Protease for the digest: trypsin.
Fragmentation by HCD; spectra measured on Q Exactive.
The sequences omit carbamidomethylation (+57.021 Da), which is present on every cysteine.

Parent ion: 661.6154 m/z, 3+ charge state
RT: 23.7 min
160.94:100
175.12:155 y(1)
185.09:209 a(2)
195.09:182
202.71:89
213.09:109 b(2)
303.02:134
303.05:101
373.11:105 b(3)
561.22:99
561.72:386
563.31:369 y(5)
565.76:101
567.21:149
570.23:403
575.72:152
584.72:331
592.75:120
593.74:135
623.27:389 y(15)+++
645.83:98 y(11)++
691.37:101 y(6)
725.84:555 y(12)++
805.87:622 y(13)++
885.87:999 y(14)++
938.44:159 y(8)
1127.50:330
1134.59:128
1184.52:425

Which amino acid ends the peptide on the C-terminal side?
Arginine [R].

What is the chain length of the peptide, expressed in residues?
The peptide has 16 residues.

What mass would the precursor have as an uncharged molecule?
The m/z less the proton mass (1.00728), all multiplied by 3, is 1981.824 Da.

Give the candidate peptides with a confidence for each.
DPCCCRPVSCQTTVSR (confidence 99%)